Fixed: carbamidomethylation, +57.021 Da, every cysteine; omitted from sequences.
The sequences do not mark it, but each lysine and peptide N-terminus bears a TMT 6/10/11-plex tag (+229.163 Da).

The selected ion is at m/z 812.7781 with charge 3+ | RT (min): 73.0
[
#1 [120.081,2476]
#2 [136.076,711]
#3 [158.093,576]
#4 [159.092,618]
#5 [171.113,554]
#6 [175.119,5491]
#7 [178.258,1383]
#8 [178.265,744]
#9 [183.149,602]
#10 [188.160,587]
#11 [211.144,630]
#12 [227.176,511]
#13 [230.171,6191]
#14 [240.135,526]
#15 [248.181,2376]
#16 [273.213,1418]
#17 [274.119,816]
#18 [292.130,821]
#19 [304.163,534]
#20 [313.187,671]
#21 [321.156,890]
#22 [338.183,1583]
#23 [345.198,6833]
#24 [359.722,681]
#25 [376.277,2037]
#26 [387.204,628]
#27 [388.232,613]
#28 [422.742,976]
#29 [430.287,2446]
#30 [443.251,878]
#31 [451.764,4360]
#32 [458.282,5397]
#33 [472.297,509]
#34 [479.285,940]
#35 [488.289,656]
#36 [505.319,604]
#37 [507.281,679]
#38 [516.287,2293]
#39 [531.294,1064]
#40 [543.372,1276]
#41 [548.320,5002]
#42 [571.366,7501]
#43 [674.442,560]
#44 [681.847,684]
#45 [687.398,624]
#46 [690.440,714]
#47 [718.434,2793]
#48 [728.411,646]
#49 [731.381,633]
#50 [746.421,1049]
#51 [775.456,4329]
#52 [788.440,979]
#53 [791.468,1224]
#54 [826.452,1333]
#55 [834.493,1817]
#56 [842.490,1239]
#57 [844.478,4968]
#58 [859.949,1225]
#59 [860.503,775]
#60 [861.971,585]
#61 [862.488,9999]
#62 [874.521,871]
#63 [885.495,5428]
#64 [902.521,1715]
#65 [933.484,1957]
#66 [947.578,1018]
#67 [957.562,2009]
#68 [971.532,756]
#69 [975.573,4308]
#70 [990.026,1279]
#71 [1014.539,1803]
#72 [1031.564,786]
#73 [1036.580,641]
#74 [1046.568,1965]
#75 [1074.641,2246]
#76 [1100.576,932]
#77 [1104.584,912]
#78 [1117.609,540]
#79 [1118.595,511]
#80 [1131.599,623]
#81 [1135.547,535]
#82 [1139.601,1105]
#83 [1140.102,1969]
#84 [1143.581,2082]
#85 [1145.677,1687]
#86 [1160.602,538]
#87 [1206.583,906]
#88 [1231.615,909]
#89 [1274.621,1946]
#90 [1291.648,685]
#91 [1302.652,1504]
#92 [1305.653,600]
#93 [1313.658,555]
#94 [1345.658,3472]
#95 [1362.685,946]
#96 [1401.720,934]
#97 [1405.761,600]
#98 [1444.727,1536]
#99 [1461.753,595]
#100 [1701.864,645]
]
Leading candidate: DLLFGSIVAMEEPTRPIYR
ID confidence: 99%
Also possible: nothing close
PTMs: only the fixed ones
Calculated mass: 2435.3086 Da
Explained intensity: 77%
Bonds covered: 15 of 18
Stretches of unproven order: P13-R15, P16-I17
Explained peaks:
| m/z | ion |
|---|---|
| 175.119 | y1 |
| 338.183 | y2 |
| 548.320 | y4 |
| 902.521 | y7 |
| 451.764 | y7 2+ |
| 1031.564 | y8 |
| 516.287 | y8 2+ |
| 1160.602 | y9 |
| 1291.648 | y10 |
| 1362.685 | y11 |
| 681.847 | y11 2+ |
| 1461.753 | y12 |
| 731.381 | y12 2+ |
| 859.949 | y15 2+ |
| 933.484 | y16 2+ |
| 990.026 | y17 2+ |
| 1046.568 | y18 2+ |
| 345.198 | b1 |
| 458.282 | b2 |
| 571.366 | b3 |
| 718.434 | b4 |
| 775.456 | b5 |
| 862.488 | b6 |
| 975.573 | b7 |
| 1074.641 | b8 |
| 1145.677 | b9 |
| 1405.761 | b11 |
| 1131.599 | b18 2+ |
| 158.093 | y1-NH3 |
| 321.156 | y2-NH3 |
| 531.294 | y4-NH3 |
| 687.398 | y5-NH3 |
| 788.440 | y6-NH3 |
| 885.495 | y7-NH3 |
| 443.251 | y7-NH3 2+ |
| 1014.539 | y8-NH3 |
| 507.281 | y8-H2O 2+ |
| 1143.581 | y9-NH3 |
| 1274.621 | y10-NH3 |
| 1345.658 | y11-NH3 |
| 1444.727 | y12-NH3 |
| 1701.864 | y15-NH3 |
| 844.478 | b6-H2O |
| 957.562 | b7-H2O |
| 430.287 | a2 |
| 543.372 | a3 |
| 690.440 | a4 |
| 834.493 | a6 |
| 947.578 | a7 |
| 171.113 | VA internal |
| 183.149 | PI-CO internal |
| 211.144 | PI internal |
| 227.176 | LL internal |
| 274.119 | FGS-H2O internal |
| 292.130 | FGS internal |
| 728.411 | PTRPIY internal |
| 120.081 | immonium F |
| 136.076 | immonium Y |
| 230.171 | tag ion |

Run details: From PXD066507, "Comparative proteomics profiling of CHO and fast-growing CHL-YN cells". Sample origin: Cricetulus griseus. Experimental condition: tmt channels: CHO-K1-IgG cells, CHL-YN-IgG cells, lung tissue (triplicates); fraction: 24. The proteins were cleaved with trypsin. Spectra were acquired by HCD fragmentation; the instrument was Orbitrap Fusion Lumos.